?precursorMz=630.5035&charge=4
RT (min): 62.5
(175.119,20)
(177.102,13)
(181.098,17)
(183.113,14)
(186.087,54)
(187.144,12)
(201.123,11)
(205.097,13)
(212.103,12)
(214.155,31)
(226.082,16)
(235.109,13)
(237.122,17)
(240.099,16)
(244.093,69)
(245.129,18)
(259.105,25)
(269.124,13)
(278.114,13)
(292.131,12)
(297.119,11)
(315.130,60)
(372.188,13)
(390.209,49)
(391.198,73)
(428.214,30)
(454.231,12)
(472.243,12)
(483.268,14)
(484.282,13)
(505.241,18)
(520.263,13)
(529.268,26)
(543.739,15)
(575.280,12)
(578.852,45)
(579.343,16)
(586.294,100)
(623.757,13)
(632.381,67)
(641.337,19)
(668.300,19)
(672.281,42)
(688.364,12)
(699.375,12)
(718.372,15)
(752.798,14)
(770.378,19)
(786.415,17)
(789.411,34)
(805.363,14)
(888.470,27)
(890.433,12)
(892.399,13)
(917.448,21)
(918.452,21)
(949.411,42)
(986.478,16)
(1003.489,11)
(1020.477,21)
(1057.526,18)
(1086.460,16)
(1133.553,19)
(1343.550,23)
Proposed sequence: ANAGDFGGYYC[+57.0215]PC[+57.0215]HGSHYDASGR (0.99)
Mods: carbamidomethylation on C11 and carbamidomethylation on C13; Formula: C106H143N33O36S2; Theoretical neutral mass: 2517.9815 Da; Intensity explained: 29%; Bond coverage: 10 of 22; Observed mass: 2517.985 Da
Marked peaks: 244.093 -> internal AGD, 186.087 -> b2, 390.209 -> y4, 672.281 -> y12^2, 949.411 -> y9, 1343.550 -> y12, 175.119 -> y1, 668.300 -> y6, 505.241 -> y5, 240.099 -> b3-NH3, 543.739 -> y10^2, 805.363 -> y7, 278.114 -> internal GGY, 623.757 -> y11^2, 269.124 -> y7^3, 297.119 -> b4-NH3

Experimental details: In terms of species, the sample is from Homo sapiens. Experimental condition: material: colon mucosa biopsy (sigmoid); clinical group: ulcerative colitis (non-inflamed tissue); method: nanoLC C18, Q Exactive Plus, positive DDA, label-free. Method used for fragmentation: HCD.